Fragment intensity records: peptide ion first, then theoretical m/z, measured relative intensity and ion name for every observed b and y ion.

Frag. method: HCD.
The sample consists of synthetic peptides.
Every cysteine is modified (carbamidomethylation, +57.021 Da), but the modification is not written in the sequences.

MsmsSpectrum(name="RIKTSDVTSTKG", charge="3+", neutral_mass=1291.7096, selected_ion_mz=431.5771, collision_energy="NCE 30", peakList=[(204.134,47,"y2"),(250.171,13,"b4++"),(270.192,16,"b2"),(293.687,16,"b5++"),(305.182,24,"y3"),(351.201,75,"b6++"),(392.214,43,"y4"),(398.287,33,"b3"),(400.735,19,"b7++"),(451.259,18,"b8++"),(493.262,100,"y5"),(494.775,12,"b9++"),(499.335,6,"b4"),(545.299,8,"b10++"),(586.367,9,"b5"),(592.330,30,"y6"),(701.394,49,"b6"),(707.357,18,"y7"),(794.389,10,"y8"),(800.462,12,"b7")])

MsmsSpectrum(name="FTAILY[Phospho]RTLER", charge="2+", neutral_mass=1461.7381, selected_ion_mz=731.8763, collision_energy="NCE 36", peakList=[(175.119,100,"y1"),(249.123,25,"b2"),(304.162,30,"y2"),(320.160,23,"b3"),(337.701,3,"y5++"),(417.246,12,"y3"),(433.245,9,"b4"),(515.758,7,"y7++"),(518.293,15,"y4"),(572.300,16,"y8++"),(607.818,29,"y9++"),(658.342,27,"y10++"),(674.394,8,"y5"),(917.424,20,"y6"),(945.459,4,"b7"),(1030.508,23,"y7"),(1143.592,9,"y8"),(1159.591,3,"b9"),(1214.629,10,"y9"),(1288.634,19,"b10")])

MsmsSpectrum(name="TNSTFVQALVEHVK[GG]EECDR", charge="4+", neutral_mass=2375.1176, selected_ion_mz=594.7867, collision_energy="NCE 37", peakList=[(175.119,37,"y1"),(216.098,34,"b2"),(290.146,7,"y2"),(303.130,12,"b3"),(404.178,8,"b4"),(450.177,17,"y3"),(525.238,8,"y7++"),(551.246,21,"b5"),(579.219,18,"y4"),(593.767,75,"y8++"),(650.314,6,"b6"),(658.288,24,"y9++"),(707.823,36,"y10++"),(708.262,36,"y5"),(764.365,34,"y11++"),(799.883,34,"y12++"),(863.912,15,"y13++"),(913.447,6,"y14++"),(950.400,100,"y6"),(1049.468,68,"y7"),(1186.527,33,"y8"),(1315.570,27,"y9")])

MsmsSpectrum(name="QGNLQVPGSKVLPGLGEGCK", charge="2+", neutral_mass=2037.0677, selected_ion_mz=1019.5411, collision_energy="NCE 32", peakList=[(147.113,2,"y1"),(186.087,6,"b2"),(300.130,17,"b3"),(307.143,4,"y2"),(364.165,12,"y3"),(413.214,21,"b4"),(493.208,3,"y4"),(541.273,13,"b5"),(550.229,15,"y5"),(640.341,12,"b6"),(663.313,3,"y6"),(699.874,11,"y14++"),(720.334,6,"y7"),(749.408,3,"y15++"),(817.387,100,"y8"),(869.980,2,"y17++"),(930.471,22,"y9"),(955.512,1,"y19++"),(1009.543,1,"b10"),(1029.540,8,"y10"),(1108.611,3,"b11"),(1157.635,4,"y11"),(1221.695,7,"b12"),(1244.667,3,"y12"),(1301.688,5,"y13"),(1398.741,92,"y14"),(1497.809,12,"y15"),(1625.868,1,"y16")])

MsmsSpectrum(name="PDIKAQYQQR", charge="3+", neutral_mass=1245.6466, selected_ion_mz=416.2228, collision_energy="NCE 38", peakList=[(175.119,71,"y1"),(213.087,99,"b2"),(227.637,2,"b4++"),(263.155,4,"b5++"),(303.178,42,"y2"),(326.171,30,"b3"),(431.236,45,"y3"),(454.266,3,"b4"),(461.249,25,"y7++"),(517.791,2,"y8++"),(525.303,3,"b5"),(594.299,53,"y4"),(722.358,38,"y5"),(793.395,100,"y6"),(921.490,25,"y7")])

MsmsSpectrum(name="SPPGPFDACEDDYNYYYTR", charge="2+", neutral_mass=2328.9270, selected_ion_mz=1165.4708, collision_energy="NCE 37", peakList=[(175.119,29,"y1"),(185.092,63,"b2"),(276.167,18,"y2"),(282.145,13,"b3"),(339.166,7,"b4"),(439.230,27,"y3"),(602.293,41,"y4"),(765.357,22,"y5"),(879.400,17,"y6"),(1042.463,100,"y7"),(1073.428,17,"y17++"),(1121.955,26,"y18++"),(1157.490,63,"y8"),(1272.517,27,"y9"),(1401.559,21,"y10"),(1561.590,35,"y11"),(1632.627,54,"y12"),(1747.654,22,"y13"),(1991.775,4,"y15")])

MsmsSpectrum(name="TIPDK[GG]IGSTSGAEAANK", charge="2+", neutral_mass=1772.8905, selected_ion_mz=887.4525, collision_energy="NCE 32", peakList=[(147.113,4,"y1"),(215.139,5,"b2"),(261.156,12,"y2"),(332.193,10,"y3"),(403.230,12,"y4"),(532.273,8,"y5"),(660.331,5,"y7"),(674.347,13,"y13++"),(747.363,10,"y8"),(780.387,100,"y15++"),(848.411,6,"y9"),(935.443,11,"y10"),(992.464,81,"y11"),(1105.548,35,"y12"),(1462.713,5,"y14"),(1559.766,10,"y15")])

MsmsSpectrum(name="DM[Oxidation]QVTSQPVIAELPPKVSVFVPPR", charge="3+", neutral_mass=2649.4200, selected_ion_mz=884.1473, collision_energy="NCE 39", peakList=[(175.119,18,"y1"),(263.070,47,"b2"),(272.172,4,"y2"),(369.224,28,"y3"),(391.128,40,"b3"),(468.293,4,"y4"),(490.197,7,"b4"),(514.816,2,"y9++"),(563.343,4,"y10++"),(611.869,22,"y11++"),(615.361,6,"y5"),(714.430,4,"y6"),(801.462,13,"y7"),(900.530,8,"y8"),(1028.625,3,"y9"),(1125.678,19,"y10"),(1222.731,100,"y11"),(1335.815,15,"y12"),(1464.857,10,"y13"),(1535.894,17,"y14"),(1648.979,6,"y15"),(1845.100,4,"y17")])

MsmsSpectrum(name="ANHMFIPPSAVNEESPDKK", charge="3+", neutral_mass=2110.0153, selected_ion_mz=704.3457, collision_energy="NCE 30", peakList=[(147.113,11,"y1"),(275.208,19,"y2"),(323.146,18,"b3"),(406.200,13,"b7++"),(454.187,16,"b4"),(473.727,11,"y8++"),(487.287,16,"y4"),(523.262,3,"y9++"),(533.761,6,"b10++"),(574.320,15,"y5"),(601.255,32,"b5"),(650.823,3,"y12++"),(699.349,100,"y13++"),(703.362,15,"y6"),(714.339,84,"b6"),(829.425,2,"y15++"),(832.405,16,"y7"),(946.448,42,"y8"),(1045.516,13,"y9"),(1066.514,10,"b10"),(1116.553,6,"y10"),(1203.585,10,"y11"),(1300.638,18,"y12"),(1397.691,8,"y13")])

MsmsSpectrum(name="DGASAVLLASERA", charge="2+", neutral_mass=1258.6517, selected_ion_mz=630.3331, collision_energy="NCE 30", peakList=[(173.056,23,"b2"),(244.093,24,"b3"),(246.156,6,"y2"),(331.125,10,"b4"),(375.199,6,"y3"),(402.162,26,"b5"),(462.231,34,"y4"),(501.230,20,"b6"),(533.268,64,"y5"),(614.314,10,"b7"),(646.352,71,"y6"),(727.398,4,"b8"),(759.436,100,"y7"),(798.436,2,"b9"),(858.504,56,"y8"),(929.541,24,"y9"),(1016.573,23,"y10")])

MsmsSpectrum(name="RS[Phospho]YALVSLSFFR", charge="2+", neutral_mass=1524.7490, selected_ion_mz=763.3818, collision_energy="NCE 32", peakList=[(175.119,86,"y1"),(322.187,14,"y2"),(324.107,59,"b2"),(469.256,14,"y3"),(556.288,22,"y4"),(558.207,22,"b4"),(669.372,19,"y5"),(671.291,32,"b5"),(756.404,74,"y6"),(770.360,29,"b6"),(855.472,61,"y7"),(968.556,46,"y8"),(1039.594,47,"y9"),(1202.657,100,"y10"),(1204.576,5,"b10"),(1351.645,12,"b11")])

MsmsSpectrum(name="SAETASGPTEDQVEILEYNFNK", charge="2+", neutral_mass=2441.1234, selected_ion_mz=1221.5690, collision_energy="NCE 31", peakList=[(147.113,12,"y1"),(159.076,39,"b2"),(261.156,52,"y2"),(288.119,33,"b3"),(389.167,29,"b4"),(408.224,43,"y3"),(460.204,26,"b5"),(522.267,86,"y4"),(547.236,14,"b6"),(604.257,11,"b7"),(685.330,91,"y5"),(802.358,3,"b9"),(814.373,96,"y6"),(919.944,9,"y15++"),(927.457,100,"y7"),(948.455,7,"y16++"),(1040.541,39,"y8"),(1169.584,70,"y9"),(1268.652,28,"y10"),(1273.554,6,"b13"),(1396.711,46,"y11"),(1402.597,7,"b14"),(1511.738,34,"y12"),(1640.780,10,"y13"),(1838.881,21,"y15"),(1895.902,20,"y16"),(1982.934,12,"y17")])

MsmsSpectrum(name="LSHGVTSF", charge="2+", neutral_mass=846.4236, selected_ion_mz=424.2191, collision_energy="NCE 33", peakList=[(166.086,100,"y1"),(201.123,2,"b2"),(253.118,26,"y2"),(338.182,10,"b3"),(395.204,27,"b4"),(494.272,17,"b5"),(595.320,7,"b6"),(682.352,7,"b7")])